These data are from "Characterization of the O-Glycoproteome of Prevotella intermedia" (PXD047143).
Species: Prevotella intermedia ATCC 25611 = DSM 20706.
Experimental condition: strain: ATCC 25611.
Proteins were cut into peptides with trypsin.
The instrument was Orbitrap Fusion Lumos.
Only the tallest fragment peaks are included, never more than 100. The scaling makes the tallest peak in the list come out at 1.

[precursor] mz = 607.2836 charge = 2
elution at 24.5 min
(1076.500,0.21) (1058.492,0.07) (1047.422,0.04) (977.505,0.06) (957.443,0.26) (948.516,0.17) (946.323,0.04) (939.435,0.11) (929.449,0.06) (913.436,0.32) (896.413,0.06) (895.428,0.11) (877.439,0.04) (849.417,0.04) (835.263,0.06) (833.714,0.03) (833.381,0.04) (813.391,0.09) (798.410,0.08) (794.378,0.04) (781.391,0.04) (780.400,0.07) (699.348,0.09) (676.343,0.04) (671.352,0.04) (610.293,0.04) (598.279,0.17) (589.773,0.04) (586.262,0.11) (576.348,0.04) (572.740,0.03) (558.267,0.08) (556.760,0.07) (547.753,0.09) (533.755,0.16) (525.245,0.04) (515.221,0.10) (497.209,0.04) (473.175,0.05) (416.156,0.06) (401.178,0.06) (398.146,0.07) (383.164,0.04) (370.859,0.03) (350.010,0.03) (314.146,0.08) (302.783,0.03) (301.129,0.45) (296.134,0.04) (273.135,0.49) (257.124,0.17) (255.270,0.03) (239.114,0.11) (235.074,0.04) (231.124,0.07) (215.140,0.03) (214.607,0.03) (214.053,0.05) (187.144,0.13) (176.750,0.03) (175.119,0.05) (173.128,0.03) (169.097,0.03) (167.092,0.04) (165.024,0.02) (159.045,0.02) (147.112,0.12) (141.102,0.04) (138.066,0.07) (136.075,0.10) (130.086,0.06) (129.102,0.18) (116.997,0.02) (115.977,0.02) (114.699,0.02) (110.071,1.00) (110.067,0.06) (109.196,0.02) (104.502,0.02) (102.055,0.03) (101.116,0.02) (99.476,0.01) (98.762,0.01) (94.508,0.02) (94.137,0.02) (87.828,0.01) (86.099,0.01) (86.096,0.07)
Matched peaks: 257.124 -> y2, 314.146 -> y3, 401.178 -> y4, 515.221 -> y5, 798.410 -> y8, 913.436 -> y9, 1076.500 -> y10, 301.129 -> b2, 416.156 -> b3, 473.175 -> b4, 586.262 -> b5, 699.348 -> b6, 813.391 -> b7, 957.443 -> b9, 547.753 -> b10 2+, 102.055 -> y1-H2O, 239.114 -> y2-H2O, 296.134 -> y3-H2O, 383.164 -> y4-H2O, 497.209 -> y5-H2O, 610.293 -> y6-H2O, 780.400 -> y8-H2O, 781.391 -> y8-NH3, 895.428 -> y9-H2O, 896.413 -> y9-NH3, 1058.492 -> y10-H2O, 398.146 -> b3-H2O, 939.435 -> b9-H2O, 273.135 -> a2, 558.267 -> a5, 671.352 -> a6, 929.449 -> a9, 598.279 -> prec-H2O 2+, 86.096 -> immonium L/I, 110.071 -> immonium H, 136.075 -> immonium Y
Suggested sequence: HYDGLLNSGHT (high, 99%)
Modified residues: none; Theoretical neutral mass: 1212.5523 Da; Precursor error: +0.2 ppm; Share of listed intensity explained: 68%; Bond coverage: 10 of 10; Observed mass: 1212.553 Da; Cleavage: one end was not made by the enzyme